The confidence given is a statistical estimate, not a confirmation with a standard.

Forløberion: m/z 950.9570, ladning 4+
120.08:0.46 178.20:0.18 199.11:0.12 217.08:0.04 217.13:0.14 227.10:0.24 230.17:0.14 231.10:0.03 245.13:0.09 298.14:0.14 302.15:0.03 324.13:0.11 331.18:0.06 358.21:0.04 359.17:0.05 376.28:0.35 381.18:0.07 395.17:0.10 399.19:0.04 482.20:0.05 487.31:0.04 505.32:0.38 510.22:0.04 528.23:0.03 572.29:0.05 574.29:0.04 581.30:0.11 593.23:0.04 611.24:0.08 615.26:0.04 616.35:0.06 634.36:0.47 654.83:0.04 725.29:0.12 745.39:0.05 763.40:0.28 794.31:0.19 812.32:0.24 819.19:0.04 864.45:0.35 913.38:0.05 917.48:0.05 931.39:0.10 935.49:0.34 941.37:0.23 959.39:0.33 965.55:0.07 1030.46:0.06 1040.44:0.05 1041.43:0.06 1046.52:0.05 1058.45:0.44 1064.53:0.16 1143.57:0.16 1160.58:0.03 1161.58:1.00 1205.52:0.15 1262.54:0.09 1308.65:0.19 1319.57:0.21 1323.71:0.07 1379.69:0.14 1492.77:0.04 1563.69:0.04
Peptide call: ADHASENSFVFGGPFLTDESSLLAFPEATEEEK[+229.1629]
Confidence: 0.99
Elemental formula: C167[13C]4H251N38[15N]O59 | From protein: Carboxylesterase 3B (Ces3b, Q8VCU1) | Residues: 458-490 | Organism: Mus musculus
Explained peaks: 376.28 is y1, 505.32 is y2, 634.36 is y3, 763.40 is y4, 864.45 is y5, 935.49 is y6, 1064.53 is y7, 1161.58 is y8, 581.30 is y8^2, 1308.65 is y9, 654.83 is y9^2, 1379.69 is y10, 1492.77 is y11, 324.13 is b3, 395.17 is b4, 482.20 is b5, 611.24 is b6, 725.29 is b7, 812.32 is b8, 959.39 is b9, 1058.45 is b10, 1205.52 is b11, 1262.54 is b12, 1319.57 is b13, 1563.69 is b15, 487.31 is y2-H2O, 616.35 is y3-H2O, 745.39 is y4-H2O, 917.48 is y6-H2O, 1046.52 is y7-H2O, 1143.57 is y8-H2O, 572.29 is y8-H2O^2, 593.23 is b6-H2O, 794.31 is b8-H2O, 941.37 is b9-H2O, 1040.44 is b10-H2O, 1041.43 is b10-NH3, 931.39 is a9, 1030.46 is a10, 199.11 is internal PE-CO, 217.08 is internal SE, 217.13 is internal PF-CO, 227.10 is internal PE, 231.10 is internal TE, 245.13 is internal PF, 298.14 is internal PEA, 302.15 is internal GPF, 358.21 is internal PFL, 359.17 is internal FGGP, 399.19 is internal PEAT, 528.23 is internal PEATE, 574.29 is internal PFLTD, 120.08 is Imm-F, 230.17 is intact tag

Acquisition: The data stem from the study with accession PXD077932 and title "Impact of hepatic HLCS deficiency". Species of origin: Mus musculus. Experimental condition: run type: fraction series; material: liver; genotype: Hlcs floxed; time: 24 h fasted; tmt mix: eGFP-injected control and iCre-injected Hlcs liver knockout; fraction: 16. Digestion was done with trypsin. MS/MS on Orbitrap Fusion Lumos, fragmentation by HCD.